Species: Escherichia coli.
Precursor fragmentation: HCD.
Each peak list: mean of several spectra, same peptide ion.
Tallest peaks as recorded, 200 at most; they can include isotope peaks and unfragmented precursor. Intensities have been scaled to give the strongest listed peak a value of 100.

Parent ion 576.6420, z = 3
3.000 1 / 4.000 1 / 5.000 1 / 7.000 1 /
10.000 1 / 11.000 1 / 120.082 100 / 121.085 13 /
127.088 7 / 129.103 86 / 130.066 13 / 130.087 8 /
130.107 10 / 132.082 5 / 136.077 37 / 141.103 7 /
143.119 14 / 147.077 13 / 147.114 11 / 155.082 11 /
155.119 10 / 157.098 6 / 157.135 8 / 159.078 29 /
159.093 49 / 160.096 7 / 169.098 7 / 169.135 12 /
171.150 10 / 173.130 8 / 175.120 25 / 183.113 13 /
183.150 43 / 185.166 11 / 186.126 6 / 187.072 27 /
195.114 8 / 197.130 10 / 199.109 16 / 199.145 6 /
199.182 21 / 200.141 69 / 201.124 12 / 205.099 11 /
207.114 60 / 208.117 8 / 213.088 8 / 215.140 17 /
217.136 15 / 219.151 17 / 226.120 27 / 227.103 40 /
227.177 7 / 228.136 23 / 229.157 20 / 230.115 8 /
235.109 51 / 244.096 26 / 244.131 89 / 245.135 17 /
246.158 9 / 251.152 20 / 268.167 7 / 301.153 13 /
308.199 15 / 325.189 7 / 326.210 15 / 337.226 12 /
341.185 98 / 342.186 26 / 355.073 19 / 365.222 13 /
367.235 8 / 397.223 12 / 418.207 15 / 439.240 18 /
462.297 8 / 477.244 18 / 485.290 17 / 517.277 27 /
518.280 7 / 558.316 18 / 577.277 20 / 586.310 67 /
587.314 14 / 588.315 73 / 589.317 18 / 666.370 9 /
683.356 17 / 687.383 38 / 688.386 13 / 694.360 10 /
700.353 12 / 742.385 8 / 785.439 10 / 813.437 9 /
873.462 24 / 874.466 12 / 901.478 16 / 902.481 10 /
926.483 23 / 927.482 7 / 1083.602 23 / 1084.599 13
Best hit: SFLPEAPLWVAVNER
Probability: 0.99
Modified residues: none
Explained intensity: 30%
Bonds covered: 9 of 14
Species: Escherichia coli
Residues whose order the peaks leave open: S1-F2, L3-A6, N13-E14
Ion assignments:
- y1, 175.12
- y3, 418.21
- y4, 517.28
- y5, 588.32
- y6, 687.38
- y7, 873.46
- y9, 1083.60
- b2, 235.11
- b7, 742.39
- a2, 207.11
- int PLW, 397.22
- int PEAPLW, 694.36
- imm(F), 120.08
- imm(W), 159.09
- imm(F) iso1, 121.09
- imm(W) iso1, 160.10
- a2 iso1, 208.12
- y4 iso1, 518.28
- y5 iso1, 589.32
- y6 iso1, 688.39
- y7 iso1, 874.47
- y9 iso1, 1084.60